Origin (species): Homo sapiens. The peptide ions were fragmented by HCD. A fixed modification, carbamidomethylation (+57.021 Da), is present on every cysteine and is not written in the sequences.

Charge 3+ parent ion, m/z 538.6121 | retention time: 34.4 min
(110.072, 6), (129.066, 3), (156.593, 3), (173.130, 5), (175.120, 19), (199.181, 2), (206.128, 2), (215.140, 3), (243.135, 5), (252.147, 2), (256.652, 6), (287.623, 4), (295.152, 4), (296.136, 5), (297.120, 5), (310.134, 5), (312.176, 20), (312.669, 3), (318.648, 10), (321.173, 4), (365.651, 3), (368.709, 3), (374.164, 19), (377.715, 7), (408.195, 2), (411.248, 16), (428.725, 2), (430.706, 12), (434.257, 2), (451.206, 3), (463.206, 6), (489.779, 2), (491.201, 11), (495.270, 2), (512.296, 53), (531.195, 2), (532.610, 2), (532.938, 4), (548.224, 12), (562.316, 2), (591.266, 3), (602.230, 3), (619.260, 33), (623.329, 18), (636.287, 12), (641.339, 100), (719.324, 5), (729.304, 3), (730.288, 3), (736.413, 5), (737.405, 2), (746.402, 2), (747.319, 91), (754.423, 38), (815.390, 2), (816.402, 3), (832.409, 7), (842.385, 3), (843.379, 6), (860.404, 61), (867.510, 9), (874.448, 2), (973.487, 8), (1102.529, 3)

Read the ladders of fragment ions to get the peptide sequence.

Precursor m/z 538.6121 at 3+ works out to 1612.814 Da neutral mass.

y series, C-terminal residue first, counted from water plus a proton (19.018):
y1 175.120: +156.102 = R
y2 312.176: +137.056 = H
y3 411.248: +99.072 = V
y4 512.296: +101.048 = T
y5 641.339: +129.043 = E
y6 754.423: +113.084 = L/I
y7 867.510: +113.087 = L/I
Last y ion to MH+: 746.31 = a stretch of undetermined residues

Reading from the N-terminal end, the b series starts at a proton (1.007):
b 297.120: +296.113 = a stretch of undetermined residues
b 491.201: +194.081 = a mass that would fit G + H
b 548.224: +57.023 = G
b 619.260: +71.036 = A
b 747.319: +128.059 = Q
b 860.404: +113.085 = L/I
b 973.487: +113.083 = L/I
b 1102.529: +129.042 = E

Reading, N- to C-terminus: [296.113][194.081]GAQLLETVHR (unresolved stretches are given as masses). L is written for L/I.

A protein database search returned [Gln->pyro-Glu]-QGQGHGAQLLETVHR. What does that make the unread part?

The gap of 296.113 is [Gln->pyro-Glu]-QGQ, calculated 296.112.
The gap of 194.081 is GH, calculated 194.080.
Its calculated mass is 1612.807 Da, and the precursor gives 1612.814.

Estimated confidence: confident, 99%
Fragment ions: {"imm. H": 110.072, "int. GA": 129.066, "y2++": 156.593, "y1": 175.120, "y3++": 206.128, "int. LE-CO": 215.140, "int. LE": 243.135, "y4++": 256.652, "y2-NH3": 295.152, "b3": 297.120, "b7++": 310.134, "y2": 312.176, "y5++": 321.173, "b8-NH3++": 365.651, "y6-H2O++": 368.709, "b8++": 374.164, "y6++": 377.715, "y3": 411.248, "b9++": 430.706, "y7++": 434.257, "a5": 463.206, "y8-NH3++": 489.779, "b5": 491.201, "y4-NH3": 495.270, "y4": 512.296, "b6-NH3": 531.195, "precursor-H2O+++": 532.610, "precursor-NH3+++": 532.938, "b6": 548.224, "y10++": 562.316, "a7": 591.266, "b7-NH3": 602.230, "b7": 619.260, "y5-H2O": 623.329, "y5": 641.339, "a8": 719.324, "b8-H2O": 729.304, "b8-NH3": 730.288, "y6-H2O": 736.413, "b8": 747.319, "y6": 754.423, "a9": 832.409, "b9-H2O": 842.385, "b9-NH3": 843.379, "b9": 860.404, "y7": 867.510, "b10": 973.487, "b11": 1102.529}